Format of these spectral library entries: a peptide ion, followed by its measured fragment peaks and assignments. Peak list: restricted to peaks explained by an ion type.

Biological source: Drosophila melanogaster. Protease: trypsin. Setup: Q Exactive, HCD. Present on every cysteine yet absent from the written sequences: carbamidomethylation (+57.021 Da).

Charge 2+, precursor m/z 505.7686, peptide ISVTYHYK
110.0718=627 (immonium H)
129.1027=668 (y1-18)
130.0867=214 (y1-17)
136.0761=999 (immonium Y)
147.1134=536 (y1)
173.1292=290 (a2)
201.1245=241 (b2)
288.1568=126 (internal SVT)
310.1773=178 (y2)
402.1798=228 (internal TYH)
447.2370=244 (y3)
711.3467=107 (y5)
Assignment confidence: 0.99

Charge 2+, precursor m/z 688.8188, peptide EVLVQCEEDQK
101.0712=78 (immonium Q)
102.0554=118 (a1)
129.1021=180 (y1-18)
130.0864=89 (y1-17)
147.1127=156 (y1)
185.1648=286 (internal VL-28)
201.1231=999 (a2)
211.1070=168 (b2-18)
213.1597=62 (internal VL)
228.1347=64 (internal VQ)
229.1179=754 (b2)
257.1599=160 (y2-18)
258.1438=330 (y2-17)
272.0691=157 (internal CE-18)
275.1705=236 (y2)
289.0964=54 (internal QC)
290.0799=117 (internal CE)
324.1905=143 (b3-18)
342.2010=145 (b3)
390.1981=115 (y3)
401.1117=132 (internal CEE-18)
419.1239=83 (internal CEE)
519.2393=117 (y4)
534.1513=107 (internal CEED)
648.2802=94 (y5)
808.3141=208 (y6)
918.3593=82 (y7-18)
919.3487=194 (y7-17)
936.3630=77 (y7)
1035.4353=78 (y8)
Assignment confidence: 0.99